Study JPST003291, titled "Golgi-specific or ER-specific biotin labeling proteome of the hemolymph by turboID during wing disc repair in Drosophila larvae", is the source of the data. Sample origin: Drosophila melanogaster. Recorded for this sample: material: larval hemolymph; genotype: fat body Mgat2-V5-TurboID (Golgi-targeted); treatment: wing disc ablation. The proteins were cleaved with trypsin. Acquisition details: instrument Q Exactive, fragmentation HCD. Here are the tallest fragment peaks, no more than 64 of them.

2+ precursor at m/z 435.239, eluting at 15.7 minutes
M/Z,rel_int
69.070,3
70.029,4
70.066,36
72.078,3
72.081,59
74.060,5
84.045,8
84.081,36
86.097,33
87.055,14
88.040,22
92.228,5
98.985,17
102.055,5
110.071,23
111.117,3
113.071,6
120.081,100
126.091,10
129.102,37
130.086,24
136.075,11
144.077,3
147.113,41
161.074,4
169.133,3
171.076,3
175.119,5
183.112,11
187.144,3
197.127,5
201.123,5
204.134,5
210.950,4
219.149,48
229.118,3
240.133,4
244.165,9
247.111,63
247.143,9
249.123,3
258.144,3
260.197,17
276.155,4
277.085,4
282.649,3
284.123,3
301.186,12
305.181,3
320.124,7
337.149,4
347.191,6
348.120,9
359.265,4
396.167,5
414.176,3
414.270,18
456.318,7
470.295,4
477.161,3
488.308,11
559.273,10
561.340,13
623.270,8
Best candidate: unassigned
Measured neutral mass: 868.463 Da